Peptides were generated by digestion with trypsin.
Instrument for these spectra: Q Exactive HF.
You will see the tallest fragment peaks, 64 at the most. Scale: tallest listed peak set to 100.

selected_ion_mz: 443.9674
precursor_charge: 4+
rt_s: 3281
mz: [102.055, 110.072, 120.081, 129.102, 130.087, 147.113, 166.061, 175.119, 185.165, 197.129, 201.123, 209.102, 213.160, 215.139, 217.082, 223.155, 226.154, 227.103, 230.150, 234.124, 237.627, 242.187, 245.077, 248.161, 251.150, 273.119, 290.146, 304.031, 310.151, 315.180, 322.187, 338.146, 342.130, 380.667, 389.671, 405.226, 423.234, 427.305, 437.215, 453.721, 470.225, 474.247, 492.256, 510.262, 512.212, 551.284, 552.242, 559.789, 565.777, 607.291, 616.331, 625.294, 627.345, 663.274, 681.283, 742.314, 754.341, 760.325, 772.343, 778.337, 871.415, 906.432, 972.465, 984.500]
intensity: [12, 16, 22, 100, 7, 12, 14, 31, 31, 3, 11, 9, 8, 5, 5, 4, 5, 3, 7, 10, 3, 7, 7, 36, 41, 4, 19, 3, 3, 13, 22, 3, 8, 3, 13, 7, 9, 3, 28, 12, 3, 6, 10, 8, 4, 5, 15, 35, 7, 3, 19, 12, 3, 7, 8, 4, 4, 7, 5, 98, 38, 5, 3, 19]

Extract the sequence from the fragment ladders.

Precursor m/z 443.9674, charge 4+, neutral mass 1771.840 Da.

Reading the y ions from the C-terminus, with water plus a proton (19.018) as the start:
y1 175.119: +156.101 = R
y2 290.146: +115.027 = D
y3 437.215: +147.069 = F
y4 552.242: +115.027 = D
y5 681.283: +129.041 = E
y6 778.337: +97.054 = P
y7 906.432: +128.095 = K
Remaining mass between the last y ion and MH+: 866.42 = a gap, left open

b series (read from the N-terminus; start 1.007, a proton):
b2 251.150: +250.143 = a gap, perhaps H + L/I
b3 322.187: +71.037 = A
b4 423.234: +101.047 = T
b5 510.262: +87.028 = S
b6 625.294: +115.032 = D
b7 754.341: +129.047 = E

Given the precursor mass, the b ion at 754.341 and the y ion at 906.432 break bonds that are 113.08 apart: L/I

These steps get as far as <250.143>ATSDELKPEDFDR, leaving the gaps open. L stands for leucine or isoleucine, which have the same mass.

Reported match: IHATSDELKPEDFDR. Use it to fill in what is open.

The gap of 250.143 is IH, calculated 250.143.
Its calculated mass is 1771.838 Da, and the precursor gives 1771.840.

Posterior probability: 99%
Fragment ions: 175.119 (y1 +R), 290.146 (y2 +D), 437.215 (y3 +F), 552.242 (y4 +D), 681.283 (y5 +E), 778.337 (y6 +P), 389.671 (y6²⁺), 906.432 (y7 +K), 453.721 (y7²⁺), 251.150 (b2 +IH), 322.187 (b3 +A), 423.234 (b4 +T), 510.262 (b5 +S), 625.294 (b6 +D), 754.341 (b7 +E), 273.119 (y2-NH3), 663.274 (y5-H2O), 760.325 (y6-H2O), 380.667 (y6-H2O²⁺), 565.777 (y9-H2O²⁺), 405.226 (b4-H2O), 492.256 (b5-H2O), 223.155 (a2), 209.102 (internal HA), 217.082 (internal DE-CO), 226.154 (internal KP), 227.103 (internal PE), 242.187 (internal LK), 245.077 (internal DE), 310.151 (internal HAT), 342.130 (internal PED), 470.225 (internal KPED), 102.055 (Imm-E), 110.072 (Imm-H), 120.081 (Imm-F)